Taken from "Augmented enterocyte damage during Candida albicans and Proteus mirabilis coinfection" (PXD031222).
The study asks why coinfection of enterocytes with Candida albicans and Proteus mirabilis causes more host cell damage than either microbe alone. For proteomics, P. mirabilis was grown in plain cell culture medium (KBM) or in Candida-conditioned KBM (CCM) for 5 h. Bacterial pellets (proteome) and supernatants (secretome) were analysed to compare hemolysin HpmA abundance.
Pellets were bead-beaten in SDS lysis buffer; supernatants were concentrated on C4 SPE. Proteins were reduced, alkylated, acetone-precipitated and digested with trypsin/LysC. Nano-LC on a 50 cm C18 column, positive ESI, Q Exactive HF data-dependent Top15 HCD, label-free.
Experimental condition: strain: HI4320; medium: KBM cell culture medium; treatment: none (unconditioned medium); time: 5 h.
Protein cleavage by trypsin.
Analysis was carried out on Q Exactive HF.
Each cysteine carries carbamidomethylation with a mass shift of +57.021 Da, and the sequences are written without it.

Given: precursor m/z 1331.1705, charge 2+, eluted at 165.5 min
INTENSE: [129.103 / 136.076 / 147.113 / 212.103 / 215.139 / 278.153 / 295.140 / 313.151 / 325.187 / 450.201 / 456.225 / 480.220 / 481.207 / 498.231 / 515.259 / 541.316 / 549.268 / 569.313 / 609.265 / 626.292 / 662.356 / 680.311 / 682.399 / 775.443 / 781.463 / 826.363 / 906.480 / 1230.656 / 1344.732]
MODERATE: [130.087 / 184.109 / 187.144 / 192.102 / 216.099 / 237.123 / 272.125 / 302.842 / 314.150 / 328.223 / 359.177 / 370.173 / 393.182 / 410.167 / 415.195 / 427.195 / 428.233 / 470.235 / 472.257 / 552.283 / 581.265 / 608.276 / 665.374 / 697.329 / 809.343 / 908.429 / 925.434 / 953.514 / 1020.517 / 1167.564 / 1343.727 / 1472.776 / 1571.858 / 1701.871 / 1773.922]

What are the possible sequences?
YTPNTGGAQAEVELPLNMLIVGDMK, 99%

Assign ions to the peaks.
y5 (549.268); y2 (278.153); y4 (450.201); y11 (1230.656); internal-TPN (313.151); internal-PLNML (569.313); y6 (662.356); internal-PLN (325.187); internal-PLNMLI (682.399); internal-PLNM (456.225); y7 (775.443); internal-PNTGGA (498.231); y1-H2O (129.103); y1 (147.113); imm(Y) (136.076); y8 (906.480); internal-TPN-H2O (295.140); y12 isotope (1344.732); y13 (1472.776); internal-LNM (359.177); y1-NH3 (130.087); y12 (1343.727); y9 (1020.517); y14 (1571.858); internal-VGD (272.125); internal-LNML (472.257); internal-PNTGG (427.195); internal-TGG (216.099); internal-PNTG (370.173); y3 (393.182); a2 (237.123)